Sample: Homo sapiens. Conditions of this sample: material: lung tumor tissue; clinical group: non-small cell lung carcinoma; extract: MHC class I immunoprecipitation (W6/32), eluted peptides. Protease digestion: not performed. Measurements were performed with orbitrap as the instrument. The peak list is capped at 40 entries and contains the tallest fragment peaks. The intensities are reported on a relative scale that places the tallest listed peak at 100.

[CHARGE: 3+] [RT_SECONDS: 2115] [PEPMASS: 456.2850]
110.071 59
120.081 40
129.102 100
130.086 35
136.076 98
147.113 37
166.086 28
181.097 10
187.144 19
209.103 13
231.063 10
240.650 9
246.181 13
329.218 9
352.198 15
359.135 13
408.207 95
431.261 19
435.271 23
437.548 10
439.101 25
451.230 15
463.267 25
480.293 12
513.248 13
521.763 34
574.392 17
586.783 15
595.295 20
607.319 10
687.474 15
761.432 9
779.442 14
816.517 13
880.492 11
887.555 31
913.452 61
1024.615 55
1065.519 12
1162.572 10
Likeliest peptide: KTIHAELSKLVK
Chance of being right: 99%
Formula: C62H111N17O17
Precursor error: -0.9 ppm
Share of listed intensity explained: 46%
Protein's organism: Homo sapiens
Measured neutral mass: 1365.833 Da
Peak identities: 147.113 (y1) | 246.181 (y2) | 574.392 (y5) | 687.474 (y6) | 816.517 (y7) | 887.555 (y8) | 1024.615 (y9) | 480.293 (b4) | 240.650 (b4++) | 880.492 (b8) | 129.102 (y1-H2O) | 130.086 (y1-NH3) | 435.271 (y8-H2O++) | 463.267 (b4-NH3) | 329.218 (internal LSK) | 352.198 (internal TIH) | 451.230 (internal IHAE) | 110.071 (immonium H)